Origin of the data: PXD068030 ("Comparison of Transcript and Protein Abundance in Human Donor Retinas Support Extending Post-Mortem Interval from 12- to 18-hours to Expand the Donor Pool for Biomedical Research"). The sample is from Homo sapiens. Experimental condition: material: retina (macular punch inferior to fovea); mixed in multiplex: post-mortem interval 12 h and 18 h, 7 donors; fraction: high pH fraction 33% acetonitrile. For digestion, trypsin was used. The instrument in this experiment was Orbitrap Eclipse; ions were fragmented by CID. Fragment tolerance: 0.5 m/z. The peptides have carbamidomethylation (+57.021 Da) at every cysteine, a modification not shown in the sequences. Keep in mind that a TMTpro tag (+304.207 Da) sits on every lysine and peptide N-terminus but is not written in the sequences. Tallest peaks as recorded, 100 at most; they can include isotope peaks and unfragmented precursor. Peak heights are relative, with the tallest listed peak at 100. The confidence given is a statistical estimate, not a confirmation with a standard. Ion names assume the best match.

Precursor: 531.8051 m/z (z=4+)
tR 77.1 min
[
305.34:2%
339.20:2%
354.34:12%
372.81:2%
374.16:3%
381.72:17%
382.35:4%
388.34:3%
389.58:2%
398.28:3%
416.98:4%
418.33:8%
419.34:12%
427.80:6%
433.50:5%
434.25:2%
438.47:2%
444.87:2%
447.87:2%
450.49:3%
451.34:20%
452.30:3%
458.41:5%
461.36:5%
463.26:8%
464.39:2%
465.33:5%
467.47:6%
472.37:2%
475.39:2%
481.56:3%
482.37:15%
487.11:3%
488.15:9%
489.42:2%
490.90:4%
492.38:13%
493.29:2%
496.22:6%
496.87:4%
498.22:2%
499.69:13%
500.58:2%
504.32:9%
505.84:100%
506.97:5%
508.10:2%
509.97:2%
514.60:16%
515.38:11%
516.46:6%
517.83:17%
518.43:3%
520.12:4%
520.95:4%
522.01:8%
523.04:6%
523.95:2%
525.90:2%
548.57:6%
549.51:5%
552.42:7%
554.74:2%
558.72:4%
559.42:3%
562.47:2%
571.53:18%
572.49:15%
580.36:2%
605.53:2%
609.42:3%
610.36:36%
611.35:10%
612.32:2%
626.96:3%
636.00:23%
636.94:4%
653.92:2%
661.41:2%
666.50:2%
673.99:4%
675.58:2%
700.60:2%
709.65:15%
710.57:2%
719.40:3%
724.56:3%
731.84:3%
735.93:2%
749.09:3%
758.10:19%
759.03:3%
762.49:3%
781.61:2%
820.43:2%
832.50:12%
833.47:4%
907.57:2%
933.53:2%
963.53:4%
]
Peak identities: y10^3 505.84, b3 610.36, y8^2 636.00, y1 451.34, y10^2 758.10, y7^2 571.53, y9^2 709.65, b6^2 492.38, b4^2 354.34, b3 isotope 611.35, b2 463.26, y1 isotope 452.30, b2 isotope 464.39
Best hit: SAFPFELLHTPEK
How sure: 0.99
Elemental formula: C88[13C]14H156N18[15N]4O26
Explained intensity: 41%
Backbone bonds with an ion: 6 of 12
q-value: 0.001
From protein: Epoxide hydrolase 1 (EPHX1, P07099)
Location: 399-411
Observed mass: 2123.191 Da
Termini: one end was not made by the enzyme
Order taken from the database: S1-A2, L7-E12